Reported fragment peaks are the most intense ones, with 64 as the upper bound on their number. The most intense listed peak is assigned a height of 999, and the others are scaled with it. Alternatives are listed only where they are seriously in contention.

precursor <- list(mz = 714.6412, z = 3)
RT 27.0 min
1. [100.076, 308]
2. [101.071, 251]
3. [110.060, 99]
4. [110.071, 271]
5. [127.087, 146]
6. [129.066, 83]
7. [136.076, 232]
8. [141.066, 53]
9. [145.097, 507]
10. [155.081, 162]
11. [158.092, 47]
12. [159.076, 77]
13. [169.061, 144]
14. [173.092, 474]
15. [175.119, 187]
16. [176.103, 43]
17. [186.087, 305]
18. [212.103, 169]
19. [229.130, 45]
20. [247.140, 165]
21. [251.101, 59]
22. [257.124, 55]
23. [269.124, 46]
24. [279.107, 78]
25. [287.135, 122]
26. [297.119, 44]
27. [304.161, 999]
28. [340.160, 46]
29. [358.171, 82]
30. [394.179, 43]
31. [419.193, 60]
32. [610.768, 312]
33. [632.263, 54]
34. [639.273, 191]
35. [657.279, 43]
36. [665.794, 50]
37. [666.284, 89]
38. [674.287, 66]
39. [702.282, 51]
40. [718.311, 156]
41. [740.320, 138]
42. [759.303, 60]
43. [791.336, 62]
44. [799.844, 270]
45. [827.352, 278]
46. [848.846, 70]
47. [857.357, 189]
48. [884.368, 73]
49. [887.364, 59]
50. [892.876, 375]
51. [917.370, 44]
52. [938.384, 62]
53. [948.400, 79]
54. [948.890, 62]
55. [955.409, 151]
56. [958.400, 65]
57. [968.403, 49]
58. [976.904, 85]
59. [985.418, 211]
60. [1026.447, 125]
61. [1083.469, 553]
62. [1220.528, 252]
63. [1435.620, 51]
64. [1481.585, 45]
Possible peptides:
- ATGQADYSQHGAQSTGYDER (0.99)
Modifications: none
Theoretical neutral mass: 2140.9046 Da
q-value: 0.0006
Peptide ends: one end was not made by the enzyme
Fragment matches:
mz,ion
304.161,y2
1083.469,y10
145.097,a2
173.092,b2
892.876,y16^2
610.768,y11^2
186.087,GQ internal
827.352,y7
110.071,imm(H)
799.844,y14^2
1220.528,y11
101.071,imm(Q)
136.076,imm(Y)
985.418,y18^2
639.273,y5
857.357,y15^2
175.119,y1
212.103,b3-H2O
155.081,b2-H2O
718.311,y13^2
955.409,y8
740.320,y6
1026.447,y9
287.135,y2-NH3
666.284,y12-NH3^2
976.904,y18-NH3^2
129.066,GA internal
358.171,b4
948.400,y17-NH3^2
159.076,TG internal
884.368,y16-NH3^2
848.846,y15-NH3^2
791.336,y14-NH3^2
938.384,y8-NH3
251.101,YS internal
257.124,GQA internal
141.066,TG-H2O internal
1435.620,y13
665.794,y12-H2O^2
158.092,y1-NH3
340.160,b4-H2O
657.279,y18^3

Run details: Taxon: Drosophila melanogaster. For digestion, trypsin was used. Precursors were fragmented using HCD; instrument: Q Exactive.